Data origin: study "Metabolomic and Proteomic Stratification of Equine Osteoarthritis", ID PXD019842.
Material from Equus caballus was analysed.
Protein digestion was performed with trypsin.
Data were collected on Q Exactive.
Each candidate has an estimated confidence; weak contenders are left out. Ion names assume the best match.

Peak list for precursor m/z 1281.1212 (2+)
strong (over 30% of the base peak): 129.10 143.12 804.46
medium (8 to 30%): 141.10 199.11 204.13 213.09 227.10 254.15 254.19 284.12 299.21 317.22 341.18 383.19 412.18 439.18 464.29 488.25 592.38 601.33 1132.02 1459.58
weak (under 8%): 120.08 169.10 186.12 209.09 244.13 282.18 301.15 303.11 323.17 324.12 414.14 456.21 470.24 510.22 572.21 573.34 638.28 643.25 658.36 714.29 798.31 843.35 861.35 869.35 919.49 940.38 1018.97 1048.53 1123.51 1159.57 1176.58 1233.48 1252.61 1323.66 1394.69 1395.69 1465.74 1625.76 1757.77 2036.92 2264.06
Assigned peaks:
- 143.12: a(1)
- 129.10: y(1)-H2O
- 804.46: y(7)
- 227.10: internal PE
- 341.18: internal PDK
- 299.21: b(2)
- 464.29: y(4)
- 213.09: internal PD
- 412.18: internal PDAQ
- 204.13: y(2)
- 592.38: y(5)
- 601.33: internal PDKFL
- 488.25: internal PDKF
- 284.12: internal PDA
- 199.11: internal PE-CO
- 317.22: y(3)
- 439.18: internal PEPD
- 1132.02: y(20)++
- 1018.97: y(18)++
- 919.49: y(8)
- 658.36: internal PDKFLG
- 186.12: y(2)-H2O
- 120.08: imm F
- 1323.66: y(11)
- 638.28: internal PEPDAQ
- 510.22: internal PEPDA
- 1625.76: y(14)
- 1465.74: y(13)
- 572.21: internal PDAQC(cam)
- 1395.69: y(12) M+1
- 1159.57: y(10)-NH3
- 1394.69: y(12)
- 643.25: internal PDAQC(cam)A
- 1757.77: b(15)
- 209.09: internal PE-H2O
- 1123.51: y(20)-NH3++
- 2036.92: y(18)
- 456.21: internal DPDK
- 244.13: internal DK
- 282.18: b(2)-NH3
- 1176.58: y(10)
- 303.11: internal C(cam)AA
- 1048.53: y(9)
First choice: (cam)-LKPEPDAQC(cam)AAFQEDPDKFLGK
Match probability: 0.40
Alternatives: LK(cam)PEPDAQC(cam)AAFQEDPDKFLGK 0.30; another sequence or form 0.30
Too few site-determining ions to place the modification firmly.
Observed mass: 2560.228 Da